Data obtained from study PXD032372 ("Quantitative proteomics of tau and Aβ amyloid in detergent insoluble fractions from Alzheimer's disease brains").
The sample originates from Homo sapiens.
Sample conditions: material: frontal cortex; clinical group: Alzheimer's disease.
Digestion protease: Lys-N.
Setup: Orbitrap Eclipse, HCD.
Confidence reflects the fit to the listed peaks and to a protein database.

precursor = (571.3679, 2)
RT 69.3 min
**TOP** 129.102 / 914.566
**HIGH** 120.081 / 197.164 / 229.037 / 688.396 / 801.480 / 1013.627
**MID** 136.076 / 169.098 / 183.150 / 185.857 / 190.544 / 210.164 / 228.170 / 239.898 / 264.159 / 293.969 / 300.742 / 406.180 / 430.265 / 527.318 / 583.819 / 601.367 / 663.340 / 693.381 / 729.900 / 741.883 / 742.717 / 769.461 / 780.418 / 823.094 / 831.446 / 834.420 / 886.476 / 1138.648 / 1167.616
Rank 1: KVLLSALERL
Certainty: secure
Modifications: none | Formula: C52H96N14O14 | Monoisotopic mass: 1140.7230 Da | Precursor mass error: -1.6 ppm | Matched intensity: 38% | Cleavages seen: 5 of 9 | Protein match: C-1-tetrahydrofolate synthase, cytoplasmic (MTHFD1, P11586) | Organism: Homo sapiens | Residues whose order the peaks leave open: A6-L10
Annotation: 914.57 -> y8, 688.40 -> y6, 801.48 -> y7, 1013.63 -> y9, 228.17 -> b2, 601.37 -> y5